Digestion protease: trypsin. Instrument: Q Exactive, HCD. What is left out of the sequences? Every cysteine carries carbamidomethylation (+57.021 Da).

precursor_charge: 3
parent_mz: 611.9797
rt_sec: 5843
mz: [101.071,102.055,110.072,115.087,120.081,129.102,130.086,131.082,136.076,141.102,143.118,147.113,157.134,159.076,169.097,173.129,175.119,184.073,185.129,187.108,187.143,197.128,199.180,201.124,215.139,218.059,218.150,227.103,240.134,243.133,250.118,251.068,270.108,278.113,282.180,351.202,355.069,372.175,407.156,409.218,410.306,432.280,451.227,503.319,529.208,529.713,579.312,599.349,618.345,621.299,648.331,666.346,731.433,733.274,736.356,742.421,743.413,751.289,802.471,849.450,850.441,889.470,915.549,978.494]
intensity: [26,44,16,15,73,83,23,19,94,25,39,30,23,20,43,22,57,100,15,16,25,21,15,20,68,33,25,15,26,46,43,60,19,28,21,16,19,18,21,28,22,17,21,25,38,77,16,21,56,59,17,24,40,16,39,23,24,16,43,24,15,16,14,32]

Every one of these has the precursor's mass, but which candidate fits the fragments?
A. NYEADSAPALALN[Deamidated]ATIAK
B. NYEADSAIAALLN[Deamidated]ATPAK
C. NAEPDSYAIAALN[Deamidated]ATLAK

A.

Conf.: 0.99
What each peak is:
- imm(Y), 136.076
- y1-H2O, 129.102
- y6, 618.345
- imm(E), 102.055
- y8, 802.471
- a2, 250.118
- y7, 731.433
- y1, 147.113
- b2, 278.113
- internal APA, 240.134
- y2, 218.150
- y5, 503.319
- y1-NH3, 130.086
- internal PAL, 282.180
- b3, 407.156
- y2-NH3, 201.124
- y4, 432.280
- b7-H2O, 733.274
- b7, 751.289
- y9, 915.549